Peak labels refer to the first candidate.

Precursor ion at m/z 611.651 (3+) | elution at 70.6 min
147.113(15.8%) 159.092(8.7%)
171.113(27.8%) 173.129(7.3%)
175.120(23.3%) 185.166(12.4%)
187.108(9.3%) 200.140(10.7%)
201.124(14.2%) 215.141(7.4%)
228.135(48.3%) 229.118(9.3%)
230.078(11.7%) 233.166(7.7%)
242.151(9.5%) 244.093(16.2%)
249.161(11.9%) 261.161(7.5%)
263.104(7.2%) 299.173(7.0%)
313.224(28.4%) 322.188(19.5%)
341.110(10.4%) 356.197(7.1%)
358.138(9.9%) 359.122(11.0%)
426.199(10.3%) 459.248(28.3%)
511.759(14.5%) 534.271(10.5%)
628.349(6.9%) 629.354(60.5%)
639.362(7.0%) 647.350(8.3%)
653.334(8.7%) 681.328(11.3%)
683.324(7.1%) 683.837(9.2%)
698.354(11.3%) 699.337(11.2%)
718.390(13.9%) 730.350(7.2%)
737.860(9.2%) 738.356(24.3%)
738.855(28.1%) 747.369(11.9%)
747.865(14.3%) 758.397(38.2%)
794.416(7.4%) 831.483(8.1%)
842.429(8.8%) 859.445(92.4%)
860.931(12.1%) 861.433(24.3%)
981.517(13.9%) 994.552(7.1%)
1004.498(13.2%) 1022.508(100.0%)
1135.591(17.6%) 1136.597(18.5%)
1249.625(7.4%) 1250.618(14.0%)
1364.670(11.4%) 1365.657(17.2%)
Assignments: 175.12 (y1), 322.19 (y2), 459.25 (y3), 629.35 (y5), 758.40 (y6), 859.45 (y7), 1022.51 (y8), 511.76 (y8 2+), 1135.59 (y9), 1249.63 (y10), 1364.67 (y11), 171.11 (b2), 228.14 (b3), 698.35 (b7), 1004.50 (y8-H2O), 737.86 (y12-H2O 2+), 738.36 (y12-NH3 2+), 681.33 (b7-NH3), 747.37 (b14-H2O 2+), 747.87 (b14-NH3 2+), 200.14 (a3), 230.08 (int(DN)), 242.15 (int(IQ)), 244.09 (int(QD)), 299.17 (int(GIQ)), 356.20 (int(GGIQ)), 358.14 (int(QDN)), 738.86 (y12-NH3 2+ 13C), 1136.60 (y9 13C)
Top hit: IGGIQDNIYTEGLHFR, 0.99
PTMs: none | Chemical formula: C82H125N23O25 | Matched intensity: 65% | Bonds covered: 12 of 15 | Order taken from the database: I1-G2, I4-Q5, G12-L13

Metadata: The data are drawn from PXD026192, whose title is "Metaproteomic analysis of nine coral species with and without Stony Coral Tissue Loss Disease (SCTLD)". Conditions of this sample: organism: Diploria labyrinthiformis; material: coral nubbin (tissue with skeleton). Protease: trypsin. Data were collected on Orbitrap Fusion Lumos.